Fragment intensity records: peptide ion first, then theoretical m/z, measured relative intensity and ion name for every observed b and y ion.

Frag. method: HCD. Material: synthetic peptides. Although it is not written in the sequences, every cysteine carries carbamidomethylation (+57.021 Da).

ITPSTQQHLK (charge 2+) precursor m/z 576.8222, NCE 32
(147.11,11) <y1>
(215.14,15) <b2>
(260.20,6) <y2>
(377.71,3) <y6++>
(397.26,9) <y3>
(421.23,6) <y7++>
(469.76,100) <y8++>
(520.28,13) <y9++>
(525.31,4) <y4>
(653.37,6) <y5>
(754.42,19) <y6>
(841.45,35) <y7>
(938.51,63) <y8>

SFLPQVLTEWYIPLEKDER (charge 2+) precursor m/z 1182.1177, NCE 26
(175.12,2) <y1>
(235.11,7) <b2>
(304.16,11) <y2>
(419.19,3) <y3>
(547.28,3) <y4>
(573.30,2) <b5>
(672.37,13) <b6>
(785.46,6) <b7>
(886.46,62) <y7>
(999.55,16) <y8>
(1008.53,100) <y16++>
(1015.55,6) <b9>
(1065.07,15) <y17++>
(1162.61,15) <y9>
(1201.63,5) <b10>
(1348.69,13) <y10>
(1364.69,6) <b11>
(1477.77,15) <b12>
(1578.78,9) <y12>
(1691.86,3) <y13>

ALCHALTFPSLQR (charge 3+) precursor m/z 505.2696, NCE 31
(175.12,5) <y1>
(185.13,2) <b2>
(300.68,49) <y5++>
(303.18,3) <y2>
(374.21,2) <y6++>
(384.20,2) <b7++>
(416.26,11) <y3>
(482.22,8) <b4>
(503.29,39) <y4>
(553.26,15) <b5>
(600.35,100) <y5>
(666.34,14) <b6>
(747.41,7) <y6>
(767.39,15) <b7>
(848.46,3) <y7>
(914.46,4) <b8>
(961.55,1) <y8>
(1032.58,1) <y9>

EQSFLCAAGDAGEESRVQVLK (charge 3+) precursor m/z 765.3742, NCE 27
(147.11,4) <y1>
(258.11,11) <b2>
(260.20,5) <y2>
(345.14,3) <b3>
(359.27,2) <y3>
(492.21,2) <b4>
(572.82,2) <y10++>
(605.29,1) <b5>
(608.34,9) <y11++>
(665.85,4) <y12++>
(694.36,24) <y13++>
(729.88,31) <y14++>
(765.40,85) <y15++>
(829.53,1) <y7>
(845.41,100) <y16++>
(901.96,57) <y17++>
(975.49,19) <y18++>
(1019.01,49) <y19++>
(1074.50,2) <b20++>
(1144.63,3) <y10>
(1215.67,4) <y11>
(1387.72,4) <y13>
(1458.75,2) <y14>
(1529.79,2) <y15>

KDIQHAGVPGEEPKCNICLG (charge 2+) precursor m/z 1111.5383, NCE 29
(244.13,2) <b2>
(349.15,5) <y3>
(357.21,1) <b3>
(485.27,4) <b4>
(622.33,18) <b5>
(693.37,17) <b6>
(750.39,10) <b7>
(823.90,4) <b15++>
(849.46,100) <b8>
(864.41,2) <y7>
(869.41,4) <y16++>
(880.92,12) <b16++>
(933.44,1) <y17++>
(937.46,25) <b17++>
(946.51,3) <b9>
(961.46,28) <y8>
(989.98,6) <y18++>
(1003.53,3) <b10>
(1017.48,15) <b18++>
(1047.49,7) <y19++>
(1074.02,18) <b19++>
(1090.50,5) <y9>
(1132.57,6) <b11>
(1261.62,15) <b12>
(1276.57,2) <y11>
(1373.62,32) <y12>

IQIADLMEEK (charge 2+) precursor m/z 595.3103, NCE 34
(147.11,20) <y1>
(242.15,96) <b2>
(276.16,19) <y2>
(355.23,6) <b3>
(405.20,19) <y3>
(536.24,28) <y4>
(649.32,35) <y5>
(764.35,25) <y6>
(835.39,66) <y7>
(948.47,100) <y8>
(1076.53,6) <y9>

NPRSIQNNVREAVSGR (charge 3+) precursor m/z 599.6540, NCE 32
(175.12,67) <y1>
(489.28,67) <y5>
(551.29,33) <y10++>
(590.32,67) <b10++>
(615.32,67) <y11++>
(618.32,67) <y6>
(715.38,100) <y13++>
(739.89,33) <b13++>
(811.92,33) <b15++>

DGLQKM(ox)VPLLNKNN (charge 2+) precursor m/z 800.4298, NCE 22
(247.10,13) <y2>
(286.14,25) <b3>
(375.20,40) <y3>
(414.20,25) <b4>
(489.24,44) <y4>
(602.33,26) <y5>
(657.86,22) <y11++>
(677.38,11) <b12++>
(734.40,89) <b13++>
(742.92,100) <y13++>
(788.40,90) <b7>
(812.46,99) <y7>
(911.53,15) <y8>
(998.53,25) <b9>
(1111.62,42) <b10>
(1225.66,14) <b11>

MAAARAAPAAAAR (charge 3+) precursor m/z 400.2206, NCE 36
(175.12,80) <y1>
(203.08,16) <b2>
(246.16,8) <y2>
(278.66,8) <y6++>
(317.19,15) <y3>
(388.23,32) <y4>
(459.27,34) <y5>
(463.27,14) <y10++>
(498.79,62) <y11++>
(501.26,10) <b5>
(534.31,100) <y12++>
(556.32,80) <y6>
(572.30,5) <b6>
(627.36,27) <y7>
(643.33,16) <b7>
(698.39,44) <y8>

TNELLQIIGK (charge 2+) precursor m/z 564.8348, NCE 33
(147.11,100) <y1>
(204.13,48) <y2>
(216.10,61) <b2>
(317.22,43) <y3>
(345.14,38) <b3>
(430.30,30) <y4>
(558.36,24) <y5>
(671.45,68) <y6>
(699.37,10) <b6>
(784.53,35) <y7>
(913.57,36) <y8>